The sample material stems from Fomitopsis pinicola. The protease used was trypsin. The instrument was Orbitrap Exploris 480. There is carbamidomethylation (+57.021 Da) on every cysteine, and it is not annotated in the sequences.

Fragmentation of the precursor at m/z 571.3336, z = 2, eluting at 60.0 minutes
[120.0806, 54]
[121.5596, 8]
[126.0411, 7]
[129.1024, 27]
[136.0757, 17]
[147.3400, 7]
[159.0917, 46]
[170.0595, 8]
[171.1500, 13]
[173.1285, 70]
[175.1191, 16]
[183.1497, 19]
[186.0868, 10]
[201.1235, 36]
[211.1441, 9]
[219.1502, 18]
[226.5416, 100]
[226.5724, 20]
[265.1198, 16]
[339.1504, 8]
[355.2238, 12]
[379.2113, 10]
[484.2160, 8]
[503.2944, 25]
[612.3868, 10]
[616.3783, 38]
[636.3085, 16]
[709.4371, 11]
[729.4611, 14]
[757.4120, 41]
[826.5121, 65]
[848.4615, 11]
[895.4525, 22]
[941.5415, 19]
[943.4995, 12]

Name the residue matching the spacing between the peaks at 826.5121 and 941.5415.
Gap of 115.0294 observed, consistent with residue mass 115.0269 for aspartate (D).

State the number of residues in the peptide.
Number of residues: 10.

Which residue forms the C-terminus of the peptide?
Arginine, i.e. R.

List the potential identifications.
SLDPLLTVQR 99%

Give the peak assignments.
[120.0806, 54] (unknown)
[121.5596, 8] (unknown)
[126.0411, 7] (unknown)
[129.1024, 27] (unknown)
[136.0757, 17] (unknown)
[147.3400, 7] (unknown)
[159.0917, 46] (unknown)
[170.0595, 8] (unknown)
[171.1500, 13] (unknown)
[173.1285, 70] (a2)
[175.1191, 16] (y1)
[183.1497, 19] (unknown)
[186.0868, 10] (unknown)
[201.1235, 36] (b2)
[211.1441, 9] (unknown)
[219.1502, 18] (unknown)
[226.5416, 100] (unknown)
[226.5724, 20] (unknown)
[265.1198, 16] (unknown)
[339.1504, 8] (unknown)
[355.2238, 12] (unknown)
[379.2113, 10] (unknown)
[484.2160, 8] (unknown)
[503.2944, 25] (y4)
[612.3868, 10] (unknown)
[616.3783, 38] (y5)
[636.3085, 16] (unknown)
[709.4371, 11] (unknown)
[729.4611, 14] (y6)
[757.4120, 41] (unknown)
[826.5121, 65] (y7)
[848.4615, 11] (unknown)
[895.4525, 22] (unknown)
[941.5415, 19] (y8)
[943.4995, 12] (unknown)

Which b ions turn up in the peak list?
b2.

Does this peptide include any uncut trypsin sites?
No site was missed.

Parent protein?
HECT-type E3 ubiquitin transferase (FOMPIDRAFT_1045646, S8EIH5, Fomitopsis schrenkii), residues 2434 to 2443.